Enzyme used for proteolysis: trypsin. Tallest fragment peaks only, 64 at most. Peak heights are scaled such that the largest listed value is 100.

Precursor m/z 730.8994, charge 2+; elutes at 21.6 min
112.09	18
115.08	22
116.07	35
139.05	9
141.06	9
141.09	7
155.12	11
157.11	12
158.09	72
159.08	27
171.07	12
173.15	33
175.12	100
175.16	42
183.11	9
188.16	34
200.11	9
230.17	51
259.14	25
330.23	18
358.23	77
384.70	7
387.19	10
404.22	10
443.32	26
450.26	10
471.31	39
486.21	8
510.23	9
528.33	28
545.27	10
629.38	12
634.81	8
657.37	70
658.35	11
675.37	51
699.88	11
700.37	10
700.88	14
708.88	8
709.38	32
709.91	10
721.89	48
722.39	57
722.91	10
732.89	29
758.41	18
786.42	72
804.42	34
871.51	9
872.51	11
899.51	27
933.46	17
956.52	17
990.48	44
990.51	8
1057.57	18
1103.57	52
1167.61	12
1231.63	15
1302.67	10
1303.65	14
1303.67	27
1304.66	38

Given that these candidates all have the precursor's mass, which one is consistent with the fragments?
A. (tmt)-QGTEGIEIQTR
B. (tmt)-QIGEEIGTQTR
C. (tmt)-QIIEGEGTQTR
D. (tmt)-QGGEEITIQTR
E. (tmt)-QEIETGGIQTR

The answer is B. Match counts for b and y ions: 5 for A, 15 for B, 9 for C, 5 for D and 5 for E.

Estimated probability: 0.99
Assignments:
112.09: imm R-NH3
141.06: int(GT-H2O)
157.11: y1-H2O
158.09: y1-NH3
159.08: int(GT)
175.12: y1
230.17: whole tag
259.14: y2-NH3
330.23: a1
358.23: b1
387.19: y3-NH3
404.22: y3
443.32: a2
471.31: b2
528.33: b3
545.27: y5-NH3
629.38: a4
657.37: b4
658.35: y6-NH3
675.37: y6
721.89: parent-H2O++
722.39: parent-NH3++
786.42: b5
804.42: y7
871.51: a6
899.51: b6
933.46: y8
956.52: b7
990.48: y9
1057.57: b8
1103.57: y10
1167.61: b9-H2O